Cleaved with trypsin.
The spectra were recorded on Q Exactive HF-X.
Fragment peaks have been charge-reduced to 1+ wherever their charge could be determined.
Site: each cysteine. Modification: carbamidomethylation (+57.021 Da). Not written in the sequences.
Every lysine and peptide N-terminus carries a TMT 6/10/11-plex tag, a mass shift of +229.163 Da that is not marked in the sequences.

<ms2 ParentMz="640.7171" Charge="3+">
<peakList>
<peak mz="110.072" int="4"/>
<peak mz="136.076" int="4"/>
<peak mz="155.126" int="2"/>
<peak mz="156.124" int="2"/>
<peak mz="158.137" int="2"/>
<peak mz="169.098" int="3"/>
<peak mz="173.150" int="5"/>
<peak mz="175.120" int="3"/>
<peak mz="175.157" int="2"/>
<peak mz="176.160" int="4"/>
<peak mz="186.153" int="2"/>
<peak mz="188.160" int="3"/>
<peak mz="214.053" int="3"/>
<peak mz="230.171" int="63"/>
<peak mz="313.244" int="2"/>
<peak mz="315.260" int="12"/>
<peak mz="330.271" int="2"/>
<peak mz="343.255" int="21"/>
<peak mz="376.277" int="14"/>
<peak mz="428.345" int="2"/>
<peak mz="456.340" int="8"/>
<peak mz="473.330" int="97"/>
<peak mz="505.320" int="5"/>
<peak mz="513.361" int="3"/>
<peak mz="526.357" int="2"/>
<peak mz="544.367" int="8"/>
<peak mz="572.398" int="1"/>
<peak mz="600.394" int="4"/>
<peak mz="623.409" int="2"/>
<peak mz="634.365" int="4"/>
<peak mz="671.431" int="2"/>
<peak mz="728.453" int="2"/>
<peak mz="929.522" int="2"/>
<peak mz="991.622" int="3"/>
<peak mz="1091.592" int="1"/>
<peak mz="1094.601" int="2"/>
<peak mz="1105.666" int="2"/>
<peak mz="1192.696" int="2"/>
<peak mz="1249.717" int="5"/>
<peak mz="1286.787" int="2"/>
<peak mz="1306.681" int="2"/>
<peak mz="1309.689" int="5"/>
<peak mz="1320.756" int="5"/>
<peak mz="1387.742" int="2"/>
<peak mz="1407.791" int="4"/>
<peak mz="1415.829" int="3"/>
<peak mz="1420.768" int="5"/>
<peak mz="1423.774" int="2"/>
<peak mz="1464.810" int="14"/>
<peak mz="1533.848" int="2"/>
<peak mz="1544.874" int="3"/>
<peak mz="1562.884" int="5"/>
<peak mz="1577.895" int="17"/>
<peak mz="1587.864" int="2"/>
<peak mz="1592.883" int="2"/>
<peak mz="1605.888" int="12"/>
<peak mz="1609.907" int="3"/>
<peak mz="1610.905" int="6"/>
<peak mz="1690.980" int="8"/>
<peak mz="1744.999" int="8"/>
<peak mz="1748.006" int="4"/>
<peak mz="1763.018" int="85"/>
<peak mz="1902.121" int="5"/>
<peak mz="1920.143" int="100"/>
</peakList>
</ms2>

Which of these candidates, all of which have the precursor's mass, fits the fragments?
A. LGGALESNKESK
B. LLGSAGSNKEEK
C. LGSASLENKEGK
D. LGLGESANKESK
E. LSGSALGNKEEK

It's B: LLGSAGSNKEEK. In terms of matched b and y ions, the counts are 4 for A, 21 for B, 4 for C, 6 for D and 11 for E.

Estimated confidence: secure
Fragment assignments: {"230.171": "tag ion", "315.260": "a_1", "343.255": "b_1", "376.277": "y_1", "428.345": "a_2", "456.340": "b_2", "505.320": "y_2", "513.361": "b_3", "572.398": "a_4", "600.394": "b_4", "634.365": "y_3", "671.431": "b_5", "728.453": "b_6", "929.522": "b_8", "991.622": "y_4", "1105.666": "y_5", "1192.696": "y_6", "1249.717": "y_7", "1286.787": "b_9", "1320.756": "y_8", "1407.791": "y_9", "1415.829": "b_10", "1464.810": "y_10", "1544.874": "b_11", "1577.895": "y_11", "1920.143": "prec"}